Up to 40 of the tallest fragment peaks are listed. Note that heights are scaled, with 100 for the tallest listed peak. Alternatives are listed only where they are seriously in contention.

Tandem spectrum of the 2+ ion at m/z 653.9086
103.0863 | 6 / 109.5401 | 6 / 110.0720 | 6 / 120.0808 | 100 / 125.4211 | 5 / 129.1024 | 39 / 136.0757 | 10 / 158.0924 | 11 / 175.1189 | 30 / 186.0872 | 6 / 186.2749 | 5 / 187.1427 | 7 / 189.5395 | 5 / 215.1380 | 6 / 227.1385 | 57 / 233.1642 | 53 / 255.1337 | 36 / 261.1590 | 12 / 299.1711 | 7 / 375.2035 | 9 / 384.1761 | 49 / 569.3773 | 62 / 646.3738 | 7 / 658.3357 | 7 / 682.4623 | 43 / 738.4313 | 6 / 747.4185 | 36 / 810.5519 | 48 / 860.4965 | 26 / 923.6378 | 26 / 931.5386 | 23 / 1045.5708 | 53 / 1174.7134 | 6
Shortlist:
1) [Delta:H(2)C(2)]-DLEIKIPVVVR | leaning, 75%
Observed mass: 1305.803 Da
Explained peaks:
- y1-17, 158.09
- y1, 175.12
- a2, 227.14
- b2, 255.13
- b3, 384.18
- y5, 569.38
- y6, 682.46
- b6, 738.43
- y7, 810.55
- y8, 923.64

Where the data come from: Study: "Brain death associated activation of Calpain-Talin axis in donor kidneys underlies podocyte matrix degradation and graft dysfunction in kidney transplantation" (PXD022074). In terms of species, the sample is from Homo sapiens. Sample details: run type: fraction series; material: kidney cortex biopsy, pooled; fraction: gel slice 15. Digestion enzyme: trypsin. Acquisition was done on Q Exactive HF.